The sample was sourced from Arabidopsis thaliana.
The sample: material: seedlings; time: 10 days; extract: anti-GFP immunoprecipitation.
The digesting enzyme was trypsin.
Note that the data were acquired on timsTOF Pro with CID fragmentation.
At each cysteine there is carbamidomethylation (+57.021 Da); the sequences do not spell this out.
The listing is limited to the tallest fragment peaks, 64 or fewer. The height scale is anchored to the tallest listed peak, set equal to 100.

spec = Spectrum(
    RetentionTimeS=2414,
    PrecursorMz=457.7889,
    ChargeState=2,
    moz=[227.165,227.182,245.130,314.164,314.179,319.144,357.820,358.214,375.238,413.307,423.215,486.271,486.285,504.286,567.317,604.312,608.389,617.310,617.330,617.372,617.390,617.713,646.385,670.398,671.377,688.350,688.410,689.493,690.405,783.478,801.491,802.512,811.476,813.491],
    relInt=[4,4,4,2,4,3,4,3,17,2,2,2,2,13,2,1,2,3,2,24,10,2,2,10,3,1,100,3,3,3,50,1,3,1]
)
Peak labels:
* 227.182 = b2
* 245.130 = y2-NH3
* 314.179 = int ALE
* 358.214 = y3-NH3
* 375.238 = y3
* 486.271 = y4-H2O
* 504.286 = y4
* 617.372 = y5
* 670.398 = y6-H2O
* 671.377 = y6-NH3
* 688.410 = y6
* 783.478 = y7-H2O
* 801.491 = y7
Candidates, best first:
#1 ILALELSR | 0.98
Theoretical neutral mass: 913.5597 Da; Share of listed intensity explained: 81%; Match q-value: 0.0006; Measured neutral mass: 913.563 Da